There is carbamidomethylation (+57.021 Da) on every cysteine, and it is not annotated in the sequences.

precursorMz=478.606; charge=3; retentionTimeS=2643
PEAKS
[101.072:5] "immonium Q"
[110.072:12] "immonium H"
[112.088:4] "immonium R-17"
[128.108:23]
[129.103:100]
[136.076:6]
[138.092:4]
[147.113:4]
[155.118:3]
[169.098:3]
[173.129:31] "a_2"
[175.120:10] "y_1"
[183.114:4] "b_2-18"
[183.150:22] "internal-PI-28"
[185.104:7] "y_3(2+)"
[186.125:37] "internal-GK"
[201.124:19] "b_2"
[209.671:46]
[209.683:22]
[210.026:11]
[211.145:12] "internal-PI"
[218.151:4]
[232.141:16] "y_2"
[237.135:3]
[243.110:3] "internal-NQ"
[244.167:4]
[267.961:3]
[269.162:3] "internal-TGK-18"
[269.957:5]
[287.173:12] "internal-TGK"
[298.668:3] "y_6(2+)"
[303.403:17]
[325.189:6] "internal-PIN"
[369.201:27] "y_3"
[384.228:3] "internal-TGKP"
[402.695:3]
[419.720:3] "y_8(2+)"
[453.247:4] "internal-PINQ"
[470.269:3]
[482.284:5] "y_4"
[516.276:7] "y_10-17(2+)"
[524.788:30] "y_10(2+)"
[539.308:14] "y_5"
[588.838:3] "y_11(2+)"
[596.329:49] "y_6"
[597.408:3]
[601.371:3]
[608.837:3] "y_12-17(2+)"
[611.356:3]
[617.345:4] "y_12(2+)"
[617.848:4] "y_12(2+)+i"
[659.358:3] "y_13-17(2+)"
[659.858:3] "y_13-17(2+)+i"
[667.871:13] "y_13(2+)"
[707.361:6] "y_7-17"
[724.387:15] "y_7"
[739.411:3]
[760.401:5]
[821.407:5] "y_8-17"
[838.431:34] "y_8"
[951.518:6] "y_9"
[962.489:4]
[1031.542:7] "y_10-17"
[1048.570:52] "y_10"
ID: VTGKPINQGGIHGR, 0.99
Elemental formula: C61H104N22O18
Intensity explained: 64%
Backbone bonds with an ion: 13 of 13
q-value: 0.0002
Species: Drosophila melanogaster
Observed mass: 1432.796 Da
Order not shown by the fragments: none

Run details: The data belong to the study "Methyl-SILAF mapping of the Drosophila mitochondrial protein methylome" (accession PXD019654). The sample material stems from Drosophila melanogaster. The proteins were cleaved with trypsin. Precursors were fragmented using HCD.